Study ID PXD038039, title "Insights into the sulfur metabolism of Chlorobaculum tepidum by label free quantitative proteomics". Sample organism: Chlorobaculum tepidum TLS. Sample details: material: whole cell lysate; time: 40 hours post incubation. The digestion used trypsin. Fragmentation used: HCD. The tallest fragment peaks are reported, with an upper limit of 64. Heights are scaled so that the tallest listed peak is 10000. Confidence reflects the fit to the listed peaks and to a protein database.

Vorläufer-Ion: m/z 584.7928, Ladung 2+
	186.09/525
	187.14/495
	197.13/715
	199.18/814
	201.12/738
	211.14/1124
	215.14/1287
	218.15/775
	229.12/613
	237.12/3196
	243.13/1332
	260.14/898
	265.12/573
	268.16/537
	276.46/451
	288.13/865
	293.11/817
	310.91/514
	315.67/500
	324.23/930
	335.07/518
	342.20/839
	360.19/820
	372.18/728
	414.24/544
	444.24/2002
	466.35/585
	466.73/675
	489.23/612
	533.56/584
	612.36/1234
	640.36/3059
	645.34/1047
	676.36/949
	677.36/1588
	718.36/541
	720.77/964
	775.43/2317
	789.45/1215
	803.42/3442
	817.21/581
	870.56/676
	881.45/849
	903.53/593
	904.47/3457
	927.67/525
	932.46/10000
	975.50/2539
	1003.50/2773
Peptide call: TWRPVYEAF [secure]
Molecular formula: C57H77N13O14
Calculated mass: 1167.5713 Da
Intensity explained: 64%
Bonds covered: 6 of 8
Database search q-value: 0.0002
Protein match: Uncharacterized protein (CT2246, Q8KAB7)
Protein positions: 107-115
Cleavage: one end was not made by the enzyme
Annotation: [(197.13, "internal PV"), (237.12, "y2"), (260.14, "a2"), (265.12, "internal YE-CO"), (288.13, "b2"), (293.11, "internal YE"), (360.19, "internal PVY"), (444.24, "b3"), (466.73, "b7²⁺"), (489.23, "internal PVYE"), (612.36, "a5"), (640.36, "b5"), (775.43, "a6"), (803.42, "b6"), (881.45, "y7"), (904.47, "a7"), (932.46, "b7"), (975.50, "a8"), (1003.50, "b8")]